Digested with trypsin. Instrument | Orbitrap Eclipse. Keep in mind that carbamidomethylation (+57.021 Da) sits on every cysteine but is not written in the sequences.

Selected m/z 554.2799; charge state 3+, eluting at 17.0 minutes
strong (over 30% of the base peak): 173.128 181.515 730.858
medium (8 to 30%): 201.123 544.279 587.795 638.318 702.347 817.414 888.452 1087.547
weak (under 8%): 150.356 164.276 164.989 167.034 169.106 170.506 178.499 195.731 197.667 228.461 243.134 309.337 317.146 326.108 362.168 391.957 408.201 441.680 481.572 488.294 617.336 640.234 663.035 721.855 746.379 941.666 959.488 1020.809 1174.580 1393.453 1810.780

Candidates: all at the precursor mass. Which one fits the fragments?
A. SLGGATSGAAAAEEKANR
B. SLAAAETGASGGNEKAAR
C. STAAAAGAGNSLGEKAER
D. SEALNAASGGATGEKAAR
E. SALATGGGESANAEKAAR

It's A: SLGGATSGAAAAEEKANR. Number of matched b and y ions: 14 for A, 2 for B, 0 for C, 0 for D and 0 for E.

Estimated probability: 0.99
Interpreted peaks: y4 at 488.294, y5 at 617.336, y6 at 746.379, y7 at 817.414, y8 at 888.452, y9 at 959.488, y11 at 1087.547, y11(2+) at 544.279, y12 at 1174.580, y12(2+) at 587.795, y13(2+) at 638.318, y16(2+) at 730.858, b2 at 201.123, b9 at 702.347, y16-H2O(2+) at 721.855, a2 at 173.128, int GATS at 317.146